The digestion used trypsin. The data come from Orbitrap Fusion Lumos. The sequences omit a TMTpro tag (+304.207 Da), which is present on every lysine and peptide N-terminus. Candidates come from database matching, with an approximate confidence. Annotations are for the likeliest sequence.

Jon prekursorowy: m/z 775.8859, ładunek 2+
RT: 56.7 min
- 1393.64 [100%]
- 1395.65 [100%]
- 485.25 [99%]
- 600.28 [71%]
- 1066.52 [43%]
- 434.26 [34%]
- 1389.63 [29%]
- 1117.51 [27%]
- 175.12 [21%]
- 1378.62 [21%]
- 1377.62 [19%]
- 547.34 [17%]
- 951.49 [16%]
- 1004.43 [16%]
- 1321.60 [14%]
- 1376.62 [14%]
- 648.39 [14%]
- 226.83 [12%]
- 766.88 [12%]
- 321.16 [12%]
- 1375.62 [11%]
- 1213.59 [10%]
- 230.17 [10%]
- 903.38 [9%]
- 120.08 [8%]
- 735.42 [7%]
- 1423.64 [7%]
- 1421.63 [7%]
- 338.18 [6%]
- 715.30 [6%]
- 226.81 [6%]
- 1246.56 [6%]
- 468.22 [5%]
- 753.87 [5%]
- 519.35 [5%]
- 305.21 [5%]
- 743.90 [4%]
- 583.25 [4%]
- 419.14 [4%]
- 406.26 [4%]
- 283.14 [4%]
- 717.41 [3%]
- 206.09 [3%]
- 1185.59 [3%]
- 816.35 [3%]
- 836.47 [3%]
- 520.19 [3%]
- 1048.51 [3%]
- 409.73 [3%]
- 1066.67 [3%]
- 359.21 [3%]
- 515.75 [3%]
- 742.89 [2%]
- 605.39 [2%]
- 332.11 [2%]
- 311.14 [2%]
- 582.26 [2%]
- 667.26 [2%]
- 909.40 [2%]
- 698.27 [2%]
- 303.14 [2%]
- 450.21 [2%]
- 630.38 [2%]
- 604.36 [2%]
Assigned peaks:
- 120.08: imm. F
- 175.12: y1
- 283.14: int FY-CO
- 305.21: tag ion
- 311.14: int FY
- 321.16: y2-NH3
- 332.11: int TDD
- 338.18: y2
- 406.26: a1
- 419.14: int STDD
- 434.26: b1
- 468.22: y3-NH3
- 485.25: y3
- 519.35: a2
- 547.34: b2
- 582.26: y4-H2O
- 583.25: y4-NH3
- 600.28: y4
- 630.38: b3-H2O
- 648.39: b3
- 698.27: y5-NH3
- 715.30: y5
- 717.41: b4-H2O
- 735.42: b4
- 766.88: parent-H2O++
- 816.35: y6
- 836.47: b5
- 903.38: y7
- 951.49: b6
- 1004.43: y8
- 1048.51: b7-H2O
- 1066.52: b7
- 1117.51: y9
- 1185.59: a8
- 1213.59: b8
Proposed sequence: EITSTDDFYR, 0.99
Molecular formula: C62[13C]7H104N14[15N]2O24
Bond coverage: 9 of 9
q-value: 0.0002
Precursor neutral mass: 1549.757 Da
Stretches of unproven order: none